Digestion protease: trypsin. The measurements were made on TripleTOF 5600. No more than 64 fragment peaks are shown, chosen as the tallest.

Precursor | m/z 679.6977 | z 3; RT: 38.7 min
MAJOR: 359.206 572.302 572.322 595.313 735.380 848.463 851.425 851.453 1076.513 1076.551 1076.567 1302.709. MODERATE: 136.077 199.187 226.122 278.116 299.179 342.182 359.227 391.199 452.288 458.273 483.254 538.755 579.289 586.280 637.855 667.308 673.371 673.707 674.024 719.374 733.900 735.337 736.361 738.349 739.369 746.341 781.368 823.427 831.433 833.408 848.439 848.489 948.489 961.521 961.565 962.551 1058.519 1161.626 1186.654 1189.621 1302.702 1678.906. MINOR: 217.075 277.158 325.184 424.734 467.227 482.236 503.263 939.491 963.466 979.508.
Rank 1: AIAEHTDLPQILYNVPSR
Confidence: 0.99
Competing matches: none close
Error: +1.1 ppm
Share of listed intensity explained: 61%
Cleavages seen: 9 of 17
Protein: 4-hydroxy-tetrahydrodipicolinate synthase (dapA, P63944)
Protein's organism: Escherichia coli
Order taken from the database: A1-D7, P16-R18
Assignments:
- y(3), 359.206
- y(4), 458.273
- y(5), 572.322
- y(6), 735.380
- y(7), 848.463
- y(7)^2+, 424.734
- y(8), 961.565
- y(10), 1186.654
- b(7), 738.349
- b(8), 851.425
- b(9), 948.489
- b(10), 1076.551
- b(11), 1189.621
- b(11)^2+, 595.313
- b(12), 1302.702
- b(15), 1678.906
- y(3)-NH3, 342.182
- y(7)-NH3, 831.433
- b(8)-H2O, 833.408
- b(10)-H2O, 1058.519
- a(11), 1161.626
- prec-H2O^3+, 673.707
- prec-NH3^3+, 674.024
- int. PQ, 226.122
- int. LY, 277.158
- int. YN, 278.116
- int. LYN, 391.199
- int. LPQI, 452.288
- int. HTDL, 467.227
- immonium Y, 136.077